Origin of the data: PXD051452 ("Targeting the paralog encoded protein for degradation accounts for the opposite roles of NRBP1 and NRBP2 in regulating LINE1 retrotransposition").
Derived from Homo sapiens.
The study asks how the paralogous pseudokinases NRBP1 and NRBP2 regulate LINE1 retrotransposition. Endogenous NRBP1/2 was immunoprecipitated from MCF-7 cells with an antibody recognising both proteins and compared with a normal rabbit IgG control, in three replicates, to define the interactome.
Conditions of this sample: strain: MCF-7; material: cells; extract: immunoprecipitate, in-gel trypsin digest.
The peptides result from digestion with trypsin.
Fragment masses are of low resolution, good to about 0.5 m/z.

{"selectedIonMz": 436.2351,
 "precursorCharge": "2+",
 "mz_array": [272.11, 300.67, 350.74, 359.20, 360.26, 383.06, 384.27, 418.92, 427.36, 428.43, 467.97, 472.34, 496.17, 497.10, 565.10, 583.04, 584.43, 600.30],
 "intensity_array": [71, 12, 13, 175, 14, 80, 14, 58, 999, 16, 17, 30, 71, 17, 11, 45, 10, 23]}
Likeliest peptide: QE[+14.0157]QLSPR [0.85] or other [0.15]
PTMs: methylation on E2
Elemental formula: C36H62N12O13
Precursor mass error: -0.3 ppm
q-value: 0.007
Protein's organism: Homo sapiens
Order not shown by the fragments: Q1-Q3, S5-R7
Peak labels: {"y3": 359.20, "y3 M+1": 360.26, "b3-NH3": 383.06, "precursor-H2O 2+": 427.36, "y4": 472.34, "b4-NH3": 496.17, "b4-NH3 M+1": 497.10}